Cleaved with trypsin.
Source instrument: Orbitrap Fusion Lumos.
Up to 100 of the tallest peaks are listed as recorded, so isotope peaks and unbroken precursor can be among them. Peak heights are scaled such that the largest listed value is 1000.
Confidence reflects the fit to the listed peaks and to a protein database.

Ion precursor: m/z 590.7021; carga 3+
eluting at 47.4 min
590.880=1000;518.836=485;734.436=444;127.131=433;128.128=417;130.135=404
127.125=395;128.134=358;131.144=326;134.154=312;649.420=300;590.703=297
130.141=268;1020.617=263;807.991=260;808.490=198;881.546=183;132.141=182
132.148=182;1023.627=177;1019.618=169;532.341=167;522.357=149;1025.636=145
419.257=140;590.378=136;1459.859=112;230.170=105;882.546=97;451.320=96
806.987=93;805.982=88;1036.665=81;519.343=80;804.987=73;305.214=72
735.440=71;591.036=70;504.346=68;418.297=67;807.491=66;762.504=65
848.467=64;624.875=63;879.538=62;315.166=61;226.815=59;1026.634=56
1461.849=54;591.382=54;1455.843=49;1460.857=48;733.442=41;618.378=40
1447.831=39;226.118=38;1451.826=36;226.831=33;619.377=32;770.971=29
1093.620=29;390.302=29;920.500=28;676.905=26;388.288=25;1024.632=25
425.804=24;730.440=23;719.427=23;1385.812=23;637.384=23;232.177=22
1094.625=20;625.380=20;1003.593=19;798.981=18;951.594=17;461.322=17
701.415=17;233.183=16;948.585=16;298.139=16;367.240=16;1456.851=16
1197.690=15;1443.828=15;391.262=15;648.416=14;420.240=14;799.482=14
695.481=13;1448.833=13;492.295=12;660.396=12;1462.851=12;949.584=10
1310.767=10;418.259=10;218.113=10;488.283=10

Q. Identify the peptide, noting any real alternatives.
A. [TMTpro]-IK[TMTpro]ADPDAK[TMTpro]
ID confidence: near certain

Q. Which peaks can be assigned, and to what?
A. tag reporter = 127.125, tag reporter = 127.131, tag reporter = 128.128, tag reporter = 128.134, tag reporter = 130.135, tag reporter = 130.141, tag reporter = 131.144, tag reporter = 132.141, tag reporter = 132.148, tag reporter = 134.154, cleaved tag = 305.214, a1+ = 390.302, b1+ = 418.297, b2++ = 425.804, y1+ = 451.320, b3++ = 461.322, y2-H2O+ = 504.346, b4++ = 518.836, b4++ iso1 = 519.343, y2+ = 522.357, parent+++ = 590.703, parent+++ iso1 = 591.036, y3-H2O+ = 619.377, b6++ = 624.875, b6++ iso1 = 625.380, y3+ = 637.384, b7++ = 660.396, y7++ = 676.905, y4+ = 734.436, y4+ iso1 = 735.440, y6+ = 920.500, b4+ = 1036.665